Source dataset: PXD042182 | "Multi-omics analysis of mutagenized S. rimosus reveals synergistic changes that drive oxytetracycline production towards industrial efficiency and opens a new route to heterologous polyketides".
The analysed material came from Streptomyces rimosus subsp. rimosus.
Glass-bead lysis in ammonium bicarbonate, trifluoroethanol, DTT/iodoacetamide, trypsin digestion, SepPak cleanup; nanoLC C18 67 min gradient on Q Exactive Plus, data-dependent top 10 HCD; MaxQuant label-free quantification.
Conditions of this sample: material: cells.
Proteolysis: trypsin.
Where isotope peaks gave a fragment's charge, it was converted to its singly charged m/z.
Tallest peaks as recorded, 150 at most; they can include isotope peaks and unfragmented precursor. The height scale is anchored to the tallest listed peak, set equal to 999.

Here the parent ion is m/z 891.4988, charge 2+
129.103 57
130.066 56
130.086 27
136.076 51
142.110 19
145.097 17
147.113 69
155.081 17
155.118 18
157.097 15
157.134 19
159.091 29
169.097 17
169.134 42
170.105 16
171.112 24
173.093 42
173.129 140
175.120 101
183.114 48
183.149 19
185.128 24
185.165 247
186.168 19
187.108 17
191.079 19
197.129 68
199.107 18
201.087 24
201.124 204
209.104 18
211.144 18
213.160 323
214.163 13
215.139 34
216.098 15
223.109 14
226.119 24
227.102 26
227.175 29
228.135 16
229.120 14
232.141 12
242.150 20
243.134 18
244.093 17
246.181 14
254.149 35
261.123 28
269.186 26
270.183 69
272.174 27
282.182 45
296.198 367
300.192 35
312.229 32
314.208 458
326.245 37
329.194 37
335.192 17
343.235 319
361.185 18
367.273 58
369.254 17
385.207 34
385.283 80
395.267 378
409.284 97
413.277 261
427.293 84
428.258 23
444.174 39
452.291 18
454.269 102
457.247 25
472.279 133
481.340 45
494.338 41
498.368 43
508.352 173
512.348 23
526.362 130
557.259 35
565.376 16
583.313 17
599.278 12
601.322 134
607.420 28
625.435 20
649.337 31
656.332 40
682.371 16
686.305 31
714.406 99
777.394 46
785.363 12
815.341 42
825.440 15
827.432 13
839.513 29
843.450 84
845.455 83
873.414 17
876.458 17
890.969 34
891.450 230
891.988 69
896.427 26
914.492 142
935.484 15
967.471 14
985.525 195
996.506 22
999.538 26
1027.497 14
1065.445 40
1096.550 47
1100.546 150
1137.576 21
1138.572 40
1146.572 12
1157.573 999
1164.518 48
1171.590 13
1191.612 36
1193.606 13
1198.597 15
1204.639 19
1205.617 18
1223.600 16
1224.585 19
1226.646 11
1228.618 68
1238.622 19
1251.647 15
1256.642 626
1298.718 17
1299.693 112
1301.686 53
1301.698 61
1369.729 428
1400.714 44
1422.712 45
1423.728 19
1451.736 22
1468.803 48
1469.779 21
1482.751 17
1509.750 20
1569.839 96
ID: LVTVLVGDAAEIEEPVK (0.99)
Modified residues: none; Calculated monoisotopic mass: 1780.9822 Da; Precursor error: +0.5 ppm; Share of listed intensity explained: 70%; Backbone bonds with an ion: 15 of 16; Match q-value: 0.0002; Protein: Peptidase M16 inactive domain protein (SRIMR7_10005, A0ABY3YWU7); Location: 435-451; Protein's organism: Streptomyces rimosus
Interpreted peaks: 129.10 = y1-H2O+; 130.09 = y1-NH3+; 147.11 = y1+; 157.10 = int(VG); 169.13 = int(PV-CO); 173.09 = int(AE-CO); 173.13 = int(VT-CO); 183.11 = int(VT-H2O); 185.17 = a2+; 186.17 = a2+ isotope; 197.13 = int(PV); 199.11 = int(EP-CO); 201.09 = int(AE); 201.12 = int(VT); 213.16 = b2+; 214.16 = b2+ isotope; 215.14 = int(EI-CO); 227.10 = int(EP); 243.13 = int(EI); 244.09 = int(GDA); 246.18 = y2+; 270.18 = int(LVG); 282.18 = int(VTV-H2O); 296.20 = b3-H2O+; 300.19 = int(VTV); 312.23 = int(VLV); 314.21 = b3+; 343.24 = y3+; 369.25 = int(VLVG); 385.21 = int(LVGD); 385.28 = a4+; 395.27 = b4-H2O+; 413.28 = b4+; 454.27 = y4-H2O+; 472.28 = y4+; 498.37 = a5+; 508.35 = b5-H2O+; 526.36 = b5+; 583.31 = y5-H2O+; 601.32 = y5+; 607.42 = b6-H2O+; 625.44 = b6+; 714.41 = y6+; 825.44 = y7-H2O+; 843.45 = y7+; 914.49 = y8+; 985.53 = y9+; 1100.55 = y10+; 1157.57 = y11+; 1238.62 = y12-H2O+; 1256.64 = y12+; 1369.73 = y13+; 1468.80 = y14+; 1569.84 = y15+